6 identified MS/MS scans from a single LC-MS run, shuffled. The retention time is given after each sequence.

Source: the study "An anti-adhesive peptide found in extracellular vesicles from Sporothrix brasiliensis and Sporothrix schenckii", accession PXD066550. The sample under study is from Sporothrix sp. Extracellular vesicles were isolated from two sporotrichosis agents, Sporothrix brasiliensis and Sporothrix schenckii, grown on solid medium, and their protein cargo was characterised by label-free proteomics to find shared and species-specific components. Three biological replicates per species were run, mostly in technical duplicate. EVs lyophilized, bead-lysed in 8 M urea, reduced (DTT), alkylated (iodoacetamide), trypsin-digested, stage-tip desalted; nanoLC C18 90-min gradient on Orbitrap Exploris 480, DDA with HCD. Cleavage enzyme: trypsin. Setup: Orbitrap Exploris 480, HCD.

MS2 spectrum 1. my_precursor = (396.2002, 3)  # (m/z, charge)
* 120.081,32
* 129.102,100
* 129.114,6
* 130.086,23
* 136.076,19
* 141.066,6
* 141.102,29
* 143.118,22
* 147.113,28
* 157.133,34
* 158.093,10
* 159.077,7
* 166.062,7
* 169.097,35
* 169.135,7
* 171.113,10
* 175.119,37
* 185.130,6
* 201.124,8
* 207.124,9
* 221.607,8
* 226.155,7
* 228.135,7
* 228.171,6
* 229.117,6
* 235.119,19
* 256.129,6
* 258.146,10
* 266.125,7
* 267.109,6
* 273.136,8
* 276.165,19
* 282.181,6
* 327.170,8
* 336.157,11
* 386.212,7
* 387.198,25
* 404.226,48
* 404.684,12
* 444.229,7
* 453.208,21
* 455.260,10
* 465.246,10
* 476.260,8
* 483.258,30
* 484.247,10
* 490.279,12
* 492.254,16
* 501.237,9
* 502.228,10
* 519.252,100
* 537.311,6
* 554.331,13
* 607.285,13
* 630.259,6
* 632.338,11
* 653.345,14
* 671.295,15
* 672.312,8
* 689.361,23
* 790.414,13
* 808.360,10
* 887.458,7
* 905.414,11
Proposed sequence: PALPHHEEEK
Assignment confidence: 0.99
Fragment ions:
* 120.081,32 unassigned
* 129.102,100 y1-H2O
* 129.114,6 unassigned
* 130.086,23 y1-NH3
* 136.076,19 unassigned
* 141.066,6 unassigned
* 141.102,29 a2
* 143.118,22 unassigned
* 147.113,28 y1
* 157.133,34 unassigned
* 158.093,10 unassigned
* 159.077,7 unassigned
* 166.062,7 unassigned
* 169.097,35 b2
* 169.135,7 unassigned
* 171.113,10 unassigned
* 175.119,37 unassigned
* 185.130,6 unassigned
* 201.124,8 unassigned
* 207.124,9 unassigned
* 221.607,8 unassigned
* 226.155,7 unassigned
* 228.135,7 unassigned
* 228.171,6 unassigned
* 229.117,6 unassigned
* 235.119,19 unassigned
* 256.129,6 unassigned
* 258.146,10 y2-H2O
* 266.125,7 unassigned
* 267.109,6 unassigned
* 273.136,8 unassigned
* 276.165,19 unassigned
* 282.181,6 b3
* 327.170,8 unassigned
* 336.157,11 y5^2
* 386.212,7 unassigned
* 387.198,25 unassigned
* 404.226,48 unassigned
* 404.684,12 y6^2
* 444.229,7 unassigned
* 453.208,21 y7^2
* 455.260,10 unassigned
* 465.246,10 unassigned
* 476.260,8 unassigned
* 483.258,30 unassigned
* 484.247,10 unassigned
* 490.279,12 unassigned
* 492.254,16 unassigned
* 501.237,9 y8-NH3^2
* 502.228,10 unassigned
* 519.252,100 unassigned
* 537.311,6 unassigned
* 554.331,13 unassigned
* 607.285,13 unassigned
* 630.259,6 internal-PHHEE
* 632.338,11 unassigned
* 653.345,14 b6
* 671.295,15 y5
* 672.312,8 unassigned
* 689.361,23 unassigned
* 790.414,13 unassigned
* 808.360,10 y6
* 887.458,7 unassigned
* 905.414,11 y7
tR = 25.4 min

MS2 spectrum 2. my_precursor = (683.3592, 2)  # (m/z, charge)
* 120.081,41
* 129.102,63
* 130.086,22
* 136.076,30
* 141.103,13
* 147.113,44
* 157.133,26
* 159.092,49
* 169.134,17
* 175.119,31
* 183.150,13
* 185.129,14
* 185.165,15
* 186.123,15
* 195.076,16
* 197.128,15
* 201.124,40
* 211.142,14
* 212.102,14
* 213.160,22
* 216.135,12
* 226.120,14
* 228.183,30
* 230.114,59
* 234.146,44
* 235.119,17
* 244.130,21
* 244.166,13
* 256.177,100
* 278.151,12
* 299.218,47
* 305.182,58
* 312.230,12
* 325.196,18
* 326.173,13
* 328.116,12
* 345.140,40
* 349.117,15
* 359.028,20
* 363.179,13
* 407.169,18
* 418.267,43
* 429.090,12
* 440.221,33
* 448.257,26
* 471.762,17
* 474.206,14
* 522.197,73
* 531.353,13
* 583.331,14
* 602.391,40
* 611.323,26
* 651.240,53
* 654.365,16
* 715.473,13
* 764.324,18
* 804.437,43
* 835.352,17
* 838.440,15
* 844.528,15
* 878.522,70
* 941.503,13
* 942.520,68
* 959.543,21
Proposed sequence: RVC(+47.98)DEIAIIASK
Assignment confidence: 0.90
Fragment ions:
* 120.081,41 unassigned
* 129.102,63 y1-H2O
* 130.086,22 y1-NH3
* 136.076,30 unassigned
* 141.103,13 unassigned
* 147.113,44 y1
* 157.133,26 internal-IA-CO
* 159.092,49 unassigned
* 169.134,17 unassigned
* 175.119,31 unassigned
* 183.150,13 unassigned
* 185.129,14 internal-IA
* 185.165,15 unassigned
* 186.123,15 unassigned
* 195.076,16 unassigned
* 197.128,15 unassigned
* 201.124,40 unassigned
* 211.142,14 unassigned
* 212.102,14 unassigned
* 213.160,22 unassigned
* 216.135,12 y2-H2O
* 226.120,14 unassigned
* 228.183,30 a2
* 230.114,59 unassigned
* 234.146,44 y2
* 235.119,17 unassigned
* 244.130,21 unassigned
* 244.166,13 unassigned
* 256.177,100 b2
* 278.151,12 unassigned
* 299.218,47 unassigned
* 305.182,58 y3
* 312.230,12 unassigned
* 325.196,18 unassigned
* 326.173,13 unassigned
* 328.116,12 unassigned
* 345.140,40 unassigned
* 349.117,15 unassigned
* 359.028,20 unassigned
* 363.179,13 unassigned
* 407.169,18 b3
* 418.267,43 y4
* 429.090,12 unassigned
* 440.221,33 unassigned
* 448.257,26 unassigned
* 471.762,17 y9-NH3^2
* 474.206,14 unassigned
* 522.197,73 b4
* 531.353,13 y5
* 583.331,14 unassigned
* 602.391,40 y6
* 611.323,26 unassigned
* 651.240,53 b5
* 654.365,16 unassigned
* 715.473,13 y7
* 764.324,18 b6
* 804.437,43 unassigned
* 835.352,17 b7
* 838.440,15 unassigned
* 844.528,15 unassigned
* 878.522,70 unassigned
* 941.503,13 unassigned
* 942.520,68 y9-NH3
* 959.543,21 y9
tR = 63.1 min

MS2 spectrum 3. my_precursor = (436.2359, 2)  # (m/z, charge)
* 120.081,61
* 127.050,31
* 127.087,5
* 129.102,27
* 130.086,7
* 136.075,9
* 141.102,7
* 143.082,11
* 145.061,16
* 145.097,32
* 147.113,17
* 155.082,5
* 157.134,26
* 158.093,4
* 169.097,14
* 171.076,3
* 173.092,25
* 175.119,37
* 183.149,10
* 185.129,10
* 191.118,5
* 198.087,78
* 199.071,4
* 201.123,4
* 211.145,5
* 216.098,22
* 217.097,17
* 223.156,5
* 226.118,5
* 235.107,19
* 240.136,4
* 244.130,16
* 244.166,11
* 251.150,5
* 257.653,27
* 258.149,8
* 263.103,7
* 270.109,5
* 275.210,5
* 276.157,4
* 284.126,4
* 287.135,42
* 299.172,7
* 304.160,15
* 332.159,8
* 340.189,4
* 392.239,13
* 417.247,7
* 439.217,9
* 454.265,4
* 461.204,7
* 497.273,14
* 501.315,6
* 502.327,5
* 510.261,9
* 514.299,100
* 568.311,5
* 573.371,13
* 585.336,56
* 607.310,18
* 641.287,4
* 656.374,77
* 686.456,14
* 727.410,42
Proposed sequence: (+43.01)-TAAAPIER
Assignment confidence: 0.90
Fragment ions:
* 120.081,61 unassigned
* 127.050,31 unassigned
* 127.087,5 unassigned
* 129.102,27 unassigned
* 130.086,7 unassigned
* 136.075,9 unassigned
* 141.102,7 internal-AP-CO
* 143.082,11 internal-AA
* 145.061,16 b1
* 145.097,32 unassigned
* 147.113,17 unassigned
* 155.082,5 unassigned
* 157.134,26 unassigned
* 158.093,4 y1-NH3
* 169.097,14 internal-AP
* 171.076,3 unassigned
* 173.092,25 unassigned
* 175.119,37 y1
* 183.149,10 internal-PI-CO
* 185.129,10 unassigned
* 191.118,5 unassigned
* 198.087,78 b2-H2O
* 199.071,4 unassigned
* 201.123,4 unassigned
* 211.145,5 internal-PI
* 216.098,22 b2
* 217.097,17 unassigned
* 223.156,5 unassigned
* 226.118,5 unassigned
* 235.107,19 unassigned
* 240.136,4 internal-AAP
* 244.130,16 unassigned
* 244.166,11 unassigned
* 251.150,5 unassigned
* 257.653,27 y4^2
* 258.149,8 unassigned
* 263.103,7 unassigned
* 270.109,5 unassigned
* 275.210,5 unassigned
* 276.157,4 unassigned
* 284.126,4 unassigned
* 287.135,42 b3
* 299.172,7 unassigned
* 304.160,15 y2
* 332.159,8 unassigned
* 340.189,4 internal-PIE
* 392.239,13 unassigned
* 417.247,7 y3
* 439.217,9 unassigned
* 454.265,4 unassigned
* 461.204,7 unassigned
* 497.273,14 y4-NH3
* 501.315,6 unassigned
* 502.327,5 unassigned
* 510.261,9 unassigned
* 514.299,100 y4
* 568.311,5 b6
* 573.371,13 unassigned
* 585.336,56 y5
* 607.310,18 unassigned
* 641.287,4 unassigned
* 656.374,77 y6
* 686.456,14 unassigned
* 727.410,42 y7
tR = 27.5 min

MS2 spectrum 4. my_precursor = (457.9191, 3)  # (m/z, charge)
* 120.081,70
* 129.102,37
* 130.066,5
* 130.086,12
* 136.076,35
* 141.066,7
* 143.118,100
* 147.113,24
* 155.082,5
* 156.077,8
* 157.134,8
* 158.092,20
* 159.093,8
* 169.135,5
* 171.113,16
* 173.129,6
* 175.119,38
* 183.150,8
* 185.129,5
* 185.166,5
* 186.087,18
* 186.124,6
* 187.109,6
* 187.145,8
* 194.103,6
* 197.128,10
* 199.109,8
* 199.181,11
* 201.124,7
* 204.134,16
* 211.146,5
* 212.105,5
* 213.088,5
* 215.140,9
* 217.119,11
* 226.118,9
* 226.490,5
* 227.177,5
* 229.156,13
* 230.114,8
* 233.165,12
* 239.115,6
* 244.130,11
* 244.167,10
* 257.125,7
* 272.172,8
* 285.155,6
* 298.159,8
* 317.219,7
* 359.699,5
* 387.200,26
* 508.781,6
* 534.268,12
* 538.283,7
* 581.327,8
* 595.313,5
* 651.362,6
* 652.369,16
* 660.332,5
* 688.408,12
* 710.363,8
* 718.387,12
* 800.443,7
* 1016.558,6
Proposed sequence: GLNAANLHSYLAK
Assignment confidence: 0.99
Fragment ions:
* 120.081,70 unassigned
* 129.102,37 y1-H2O
* 130.066,5 unassigned
* 130.086,12 y1-NH3
* 136.076,35 immonium Y
* 141.066,7 unassigned
* 143.118,100 a2
* 147.113,24 y1
* 155.082,5 unassigned
* 156.077,8 unassigned
* 157.134,8 unassigned
* 158.092,20 unassigned
* 159.093,8 unassigned
* 169.135,5 unassigned
* 171.113,16 b2
* 173.129,6 unassigned
* 175.119,38 unassigned
* 183.150,8 unassigned
* 185.129,5 unassigned
* 185.166,5 unassigned
* 186.087,18 unassigned
* 186.124,6 unassigned
* 187.109,6 unassigned
* 187.145,8 unassigned
* 194.103,6 unassigned
* 197.128,10 unassigned
* 199.109,8 unassigned
* 199.181,11 unassigned
* 201.124,7 y2-NH3
* 204.134,16 unassigned
* 211.146,5 unassigned
* 212.105,5 unassigned
* 213.088,5 unassigned
* 215.140,9 unassigned
* 217.119,11 unassigned
* 226.118,9 unassigned
* 226.490,5 unassigned
* 227.177,5 unassigned
* 229.156,13 unassigned
* 230.114,8 unassigned
* 233.165,12 unassigned
* 239.115,6 unassigned
* 244.130,11 unassigned
* 244.167,10 unassigned
* 257.125,7 internal-NAA
* 272.172,8 unassigned
* 285.155,6 b3
* 298.159,8 unassigned
* 317.219,7 unassigned
* 359.699,5 y6^2
* 387.200,26 b8-H2O^2
* 508.781,6 y9^2
* 534.268,12 unassigned
* 538.283,7 unassigned
* 581.327,8 y5
* 595.313,5 unassigned
* 651.362,6 unassigned
* 652.369,16 unassigned
* 660.332,5 unassigned
* 688.408,12 unassigned
* 710.363,8 unassigned
* 718.387,12 y6
* 800.443,7 unassigned
* 1016.558,6 y9
tR = 57.9 min

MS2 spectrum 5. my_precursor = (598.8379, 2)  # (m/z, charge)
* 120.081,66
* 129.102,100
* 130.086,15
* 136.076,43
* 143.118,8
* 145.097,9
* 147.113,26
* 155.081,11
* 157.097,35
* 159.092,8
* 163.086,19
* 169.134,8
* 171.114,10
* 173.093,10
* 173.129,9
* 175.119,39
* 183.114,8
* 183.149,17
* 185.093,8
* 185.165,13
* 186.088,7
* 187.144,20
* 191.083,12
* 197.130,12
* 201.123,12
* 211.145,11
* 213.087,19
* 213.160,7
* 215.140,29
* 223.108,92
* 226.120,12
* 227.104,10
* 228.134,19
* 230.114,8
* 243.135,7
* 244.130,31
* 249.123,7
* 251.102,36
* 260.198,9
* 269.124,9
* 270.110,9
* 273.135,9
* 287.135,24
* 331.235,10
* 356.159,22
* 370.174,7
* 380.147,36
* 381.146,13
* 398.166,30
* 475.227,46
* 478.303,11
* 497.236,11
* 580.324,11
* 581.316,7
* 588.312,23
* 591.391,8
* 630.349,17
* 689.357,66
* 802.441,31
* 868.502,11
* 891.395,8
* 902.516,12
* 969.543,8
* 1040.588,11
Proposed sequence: GVATNYLFALK
Assignment confidence: 0.99
Fragment ions:
* 120.081,66 immonium F
* 129.102,100 a2
* 130.086,15 y1-NH3
* 136.076,43 immonium Y
* 143.118,8 unassigned
* 145.097,9 unassigned
* 147.113,26 y1
* 155.081,11 unassigned
* 157.097,35 b2
* 159.092,8 unassigned
* 163.086,19 unassigned
* 169.134,8 unassigned
* 171.114,10 unassigned
* 173.093,10 unassigned
* 173.129,9 unassigned
* 175.119,39 unassigned
* 183.114,8 unassigned
* 183.149,17 unassigned
* 185.093,8 unassigned
* 185.165,13 unassigned
* 186.088,7 unassigned
* 187.144,20 unassigned
* 191.083,12 unassigned
* 197.130,12 unassigned
* 201.123,12 unassigned
* 211.145,11 unassigned
* 213.087,19 unassigned
* 213.160,7 unassigned
* 215.140,29 unassigned
* 223.108,92 unassigned
* 226.120,12 unassigned
* 227.104,10 unassigned
* 228.134,19 b3
* 230.114,8 unassigned
* 243.135,7 unassigned
* 244.130,31 unassigned
* 249.123,7 unassigned
* 251.102,36 unassigned
* 260.198,9 y2
* 269.124,9 internal-ATN-H2O
* 270.110,9 unassigned
* 273.135,9 unassigned
* 287.135,24 internal-ATN
* 331.235,10 y3
* 356.159,22 unassigned
* 370.174,7 unassigned
* 380.147,36 unassigned
* 381.146,13 unassigned
* 398.166,30 unassigned
* 475.227,46 unassigned
* 478.303,11 y4
* 497.236,11 unassigned
* 580.324,11 unassigned
* 581.316,7 unassigned
* 588.312,23 unassigned
* 591.391,8 y5
* 630.349,17 unassigned
* 689.357,66 unassigned
* 802.441,31 unassigned
* 868.502,11 y7
* 891.395,8 unassigned
* 902.516,12 unassigned
* 969.543,8 y8
* 1040.588,11 y9
tR = 82.3 min

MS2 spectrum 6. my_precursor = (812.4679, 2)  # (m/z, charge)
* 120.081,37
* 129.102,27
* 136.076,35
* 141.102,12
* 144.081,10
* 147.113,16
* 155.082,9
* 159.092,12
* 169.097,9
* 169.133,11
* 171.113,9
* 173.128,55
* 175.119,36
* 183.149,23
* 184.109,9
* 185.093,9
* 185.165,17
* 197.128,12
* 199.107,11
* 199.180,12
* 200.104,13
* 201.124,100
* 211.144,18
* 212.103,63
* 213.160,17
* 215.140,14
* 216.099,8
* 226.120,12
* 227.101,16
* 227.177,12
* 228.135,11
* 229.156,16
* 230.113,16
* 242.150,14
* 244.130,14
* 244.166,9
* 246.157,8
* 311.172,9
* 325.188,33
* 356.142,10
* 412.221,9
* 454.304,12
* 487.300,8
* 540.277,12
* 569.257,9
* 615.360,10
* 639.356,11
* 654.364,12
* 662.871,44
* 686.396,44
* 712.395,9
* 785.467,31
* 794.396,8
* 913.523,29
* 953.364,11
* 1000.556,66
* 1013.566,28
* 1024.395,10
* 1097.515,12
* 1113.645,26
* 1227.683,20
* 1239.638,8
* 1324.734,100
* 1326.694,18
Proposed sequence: TVVPNLSQVAQQLAR
Assignment confidence: 0.99
Fragment ions:
* 120.081,37 unassigned
* 129.102,27 unassigned
* 136.076,35 unassigned
* 141.102,12 unassigned
* 144.081,10 unassigned
* 147.113,16 unassigned
* 155.082,9 unassigned
* 159.092,12 unassigned
* 169.097,9 unassigned
* 169.133,11 internal-VP-CO
* 171.113,9 internal-VA
* 173.128,55 a2
* 175.119,36 y1
* 183.149,23 unassigned
* 184.109,9 internal-PN-CO
* 185.093,9 unassigned
* 185.165,17 unassigned
* 197.128,12 internal-VP
* 199.107,11 unassigned
* 199.180,12 unassigned
* 200.104,13 internal-AQ
* 201.124,100 b2
* 211.144,18 unassigned
* 212.103,63 internal-PN
* 213.160,17 unassigned
* 215.140,14 unassigned
* 216.099,8 internal-SQ
* 226.120,12 unassigned
* 227.101,16 unassigned
* 227.177,12 unassigned
* 228.135,11 internal-NL
* 229.156,16 unassigned
* 230.113,16 unassigned
* 242.150,14 internal-QL
* 244.130,14 unassigned
* 244.166,9 unassigned
* 246.157,8 y2
* 311.172,9 internal-VPN
* 325.188,33 internal-PNL
* 356.142,10 unassigned
* 412.221,9 internal-PNLS
* 454.304,12 unassigned
* 487.300,8 y4
* 540.277,12 internal-PNLSQ
* 569.257,9 unassigned
* 615.360,10 y5
* 639.356,11 unassigned
* 654.364,12 y12-NH3^2
* 662.871,44 y12^2
* 686.396,44 y6
* 712.395,9 unassigned
* 785.467,31 y7
* 794.396,8 unassigned
* 913.523,29 y8
* 953.364,11 unassigned
* 1000.556,66 y9
* 1013.566,28 unassigned
* 1024.395,10 unassigned
* 1097.515,12 unassigned
* 1113.645,26 y10
* 1227.683,20 y11
* 1239.638,8 unassigned
* 1324.734,100 y12
* 1326.694,18 unassigned
tR = 90.9 min